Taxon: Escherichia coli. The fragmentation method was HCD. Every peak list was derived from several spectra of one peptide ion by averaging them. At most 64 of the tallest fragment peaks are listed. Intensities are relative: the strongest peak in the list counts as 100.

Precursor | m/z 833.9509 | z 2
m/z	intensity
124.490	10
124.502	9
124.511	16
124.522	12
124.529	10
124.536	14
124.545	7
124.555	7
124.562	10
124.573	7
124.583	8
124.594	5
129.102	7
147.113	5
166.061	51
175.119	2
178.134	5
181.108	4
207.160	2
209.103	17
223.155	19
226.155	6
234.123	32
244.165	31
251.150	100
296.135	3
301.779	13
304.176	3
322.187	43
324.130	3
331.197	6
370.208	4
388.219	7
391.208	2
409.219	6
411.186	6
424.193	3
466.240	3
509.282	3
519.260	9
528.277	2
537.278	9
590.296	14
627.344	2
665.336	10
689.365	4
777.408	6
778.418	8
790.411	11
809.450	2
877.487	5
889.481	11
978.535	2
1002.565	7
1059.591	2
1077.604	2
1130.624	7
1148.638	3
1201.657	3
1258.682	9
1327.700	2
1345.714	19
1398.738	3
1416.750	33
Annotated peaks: 129.102 y1-H2O | 147.113 y1 | 181.108 HA-CO internal | 209.103 HA internal | 223.155 a2 | 226.155 y2-H2O | 244.165 y2 | 251.150 b2 | 296.135 HAS internal | 304.176 b3-H2O | 322.187 b3 | 331.197 y3 | 370.208 y4-H2O | 388.219 y4 | 391.208 b4-H2O | 409.219 b4 | 466.240 b5 | 509.282 a6 | 519.260 y5 | 537.278 b6 | 590.296 y6 | 665.336 b7 | 689.365 y7 | 777.408 y16++ | 778.418 b8 | 790.411 y8 | 877.487 b9 | 889.481 y9 | 978.535 b10 | 1002.565 y10 | 1059.591 b11-H2O | 1077.604 b11 | 1130.624 y11 | 1148.638 b12 | 1201.657 y12 | 1258.682 y13 | 1327.700 y14-H2O | 1345.714 y14 | 1398.738 y15-H2O | 1416.750 y15
Likeliest peptide: IHASGAQIVTVAMGSPK
Probability correct: 0.99
Calculated mass: 1665.8872 Da | Matched intensity: 65% | Cleavages seen: 16 of 16 | From protein: UDP-N-acetyl-D-mannosaminuronic acid transferase (wecG, P27836) | Residues: 156-172